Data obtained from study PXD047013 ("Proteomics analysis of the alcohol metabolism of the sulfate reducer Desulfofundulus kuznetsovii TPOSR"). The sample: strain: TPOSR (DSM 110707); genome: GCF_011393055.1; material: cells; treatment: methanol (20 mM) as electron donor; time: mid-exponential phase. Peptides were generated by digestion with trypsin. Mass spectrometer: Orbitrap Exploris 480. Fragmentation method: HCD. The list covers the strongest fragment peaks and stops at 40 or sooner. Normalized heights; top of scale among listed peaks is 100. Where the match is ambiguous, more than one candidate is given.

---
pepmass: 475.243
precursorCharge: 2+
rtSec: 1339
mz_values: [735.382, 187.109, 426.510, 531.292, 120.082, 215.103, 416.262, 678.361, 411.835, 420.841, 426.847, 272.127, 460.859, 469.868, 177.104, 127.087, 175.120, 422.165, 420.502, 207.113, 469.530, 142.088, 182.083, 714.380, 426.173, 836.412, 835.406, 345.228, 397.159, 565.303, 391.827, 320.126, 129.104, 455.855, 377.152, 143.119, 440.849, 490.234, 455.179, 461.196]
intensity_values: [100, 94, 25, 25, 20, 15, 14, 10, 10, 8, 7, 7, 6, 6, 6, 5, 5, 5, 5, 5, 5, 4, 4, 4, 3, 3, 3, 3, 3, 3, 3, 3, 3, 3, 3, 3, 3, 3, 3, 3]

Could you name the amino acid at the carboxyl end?
Arginine, i.e. R.

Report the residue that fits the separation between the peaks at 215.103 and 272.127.
A difference of 57.024 is observed; it matches glycine (G), residue mass 57.021.

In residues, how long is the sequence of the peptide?
9 residues.

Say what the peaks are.
175.120 = y1, 345.228 = y3, 416.262 = y4, 531.292 = y5, 678.361 = y6, 735.382 = y7, 215.103 = b2, 272.127 = b3, 187.109 = a2, 320.126 = int GFD, 120.082 = imm F

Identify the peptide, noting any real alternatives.
DVGFDAVAR
How sure: secure, 99%